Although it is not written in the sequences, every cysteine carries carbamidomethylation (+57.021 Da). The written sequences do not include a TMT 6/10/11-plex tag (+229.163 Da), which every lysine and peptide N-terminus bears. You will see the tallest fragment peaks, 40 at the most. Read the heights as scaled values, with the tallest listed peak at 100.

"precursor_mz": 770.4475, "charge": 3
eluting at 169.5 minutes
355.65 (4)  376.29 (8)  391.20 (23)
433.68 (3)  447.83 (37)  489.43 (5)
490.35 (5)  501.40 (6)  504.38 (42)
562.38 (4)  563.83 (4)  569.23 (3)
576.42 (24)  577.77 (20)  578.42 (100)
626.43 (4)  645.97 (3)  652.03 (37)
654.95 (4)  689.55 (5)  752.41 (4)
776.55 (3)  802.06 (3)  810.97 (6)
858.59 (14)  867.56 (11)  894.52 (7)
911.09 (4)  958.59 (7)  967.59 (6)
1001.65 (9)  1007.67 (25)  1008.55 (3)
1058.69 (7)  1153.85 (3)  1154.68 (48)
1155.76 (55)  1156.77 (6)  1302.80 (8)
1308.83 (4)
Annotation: b4(2+) at 355.65, y1 at 376.29, b5(2+) at 391.20, b6(2+) at 447.83, y2 at 489.43, y7(2+) at 501.40, b7(2+) at 504.38, y3 at 576.42, b8(2+) at 577.77, y9(2+) at 578.42, b9(2+) at 626.43, b10-H2O(2+) at 645.97, y10(2+) at 652.03, b10(2+) at 654.95, y4 at 689.55, y5 at 776.55, b13-H2O(2+) at 802.06, b13(2+) at 810.97, b14-H2O(2+) at 858.59, b14(2+) at 867.56, b6 at 894.52, b15(2+) at 911.09, b16-H2O(2+) at 958.59, b16(2+) at 967.59, y7 at 1001.65, b7 at 1007.67, b7 13C at 1008.55, y8 at 1058.69, b8 at 1154.68, y9 at 1155.76, y9 13C at 1156.77, y10 at 1302.80, b10 at 1308.83
Potential peptides:
1. DHEVALIFPGPQSISIK (secure, 99%)
PTMs: only the fixed ones | Monoisotopic mass: 2308.3197 Da | Explained intensity: 95% | Backbone bonds with an ion: 12 of 16 | Organism: Homo sapiens | Residues whose order the peaks leave open: D1-V4, P11-Q12

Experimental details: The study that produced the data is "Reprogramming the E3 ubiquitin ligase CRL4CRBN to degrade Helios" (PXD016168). The sample derives from Homo sapiens. Sample details: run type: fraction series; strain: Jurkat; material: cells; health: T-cell acute lymphoblastic leukemia cell line; time: 4 hours; tmt channels: vehicle (DMSO) x3, ALV1 1 µM, ALV2 1 µM; fraction: 23. Peptides were produced with trypsin as the protease. Which instrument and fragmentation? Orbitrap Fusion Lumos and CID. Expect fragment mass errors of up to 0.5 m/z.